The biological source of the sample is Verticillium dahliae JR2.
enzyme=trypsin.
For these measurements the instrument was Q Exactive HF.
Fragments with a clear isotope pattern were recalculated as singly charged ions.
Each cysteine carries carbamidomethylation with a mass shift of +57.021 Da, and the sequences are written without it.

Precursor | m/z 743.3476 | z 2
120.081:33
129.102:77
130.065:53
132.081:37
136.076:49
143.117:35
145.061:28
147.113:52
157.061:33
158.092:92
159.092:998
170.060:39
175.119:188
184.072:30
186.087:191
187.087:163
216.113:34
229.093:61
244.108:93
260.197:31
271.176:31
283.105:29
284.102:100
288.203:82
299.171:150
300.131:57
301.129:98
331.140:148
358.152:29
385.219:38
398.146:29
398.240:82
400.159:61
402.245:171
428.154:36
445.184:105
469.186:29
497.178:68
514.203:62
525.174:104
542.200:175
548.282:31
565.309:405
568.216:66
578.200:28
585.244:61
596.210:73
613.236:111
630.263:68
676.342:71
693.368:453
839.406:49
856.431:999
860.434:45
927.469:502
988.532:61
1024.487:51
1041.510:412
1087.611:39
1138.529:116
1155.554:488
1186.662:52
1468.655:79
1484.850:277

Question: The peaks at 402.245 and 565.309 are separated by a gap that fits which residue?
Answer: Difference 163.064, in line with tyrosine (Y) (residue mass 163.063).

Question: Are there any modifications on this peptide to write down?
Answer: Negative.

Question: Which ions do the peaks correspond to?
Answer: y1 = 175.119 | y2 = 288.203 | y3 = 402.245 | y4 = 565.309 | y5 = 693.368 | y6 = 856.431 | y7 = 927.469 | y8 = 1041.510 | y9 = 1155.554 | b2 = 145.061 | b3 = 331.140 | b4 = 445.184 | b6 = 630.263 | y1-NH3 = 158.092 | y2-NH3 = 271.176 | y3-NH3 = 385.219 | y4-NH3 = 548.282 | y5-NH3 = 676.342 | y6-NH3 = 839.406 | y8-NH3 = 1024.487 | y9-NH3 = 1138.529 | b4-NH3 = 428.154 | b5-NH3 = 542.200 | b6-NH3 = 613.236 | internal-NA = 186.087 | internal-GW-CO = 216.113 | internal-NN = 229.093 | internal-GW = 244.108 | internal-NNA = 300.131 | internal-WN = 301.129 | internal-GWN = 358.152 | immonium Y = 136.076 | immonium W = 159.092

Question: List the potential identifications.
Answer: SGWNNAYQYNLR (confidence 99%)

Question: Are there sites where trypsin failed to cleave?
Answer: Zero missed sites.

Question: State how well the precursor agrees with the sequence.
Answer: Error +0.7 ppm vs. calculated m/z 743.3471.

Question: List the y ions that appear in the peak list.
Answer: y1, y2, y3, y4, y5, y6, y7, y8 and y9.

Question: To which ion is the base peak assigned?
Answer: Ion y6 is the peak at m/z 856.431: the last 6 residues (YQYNLR), charge 1+.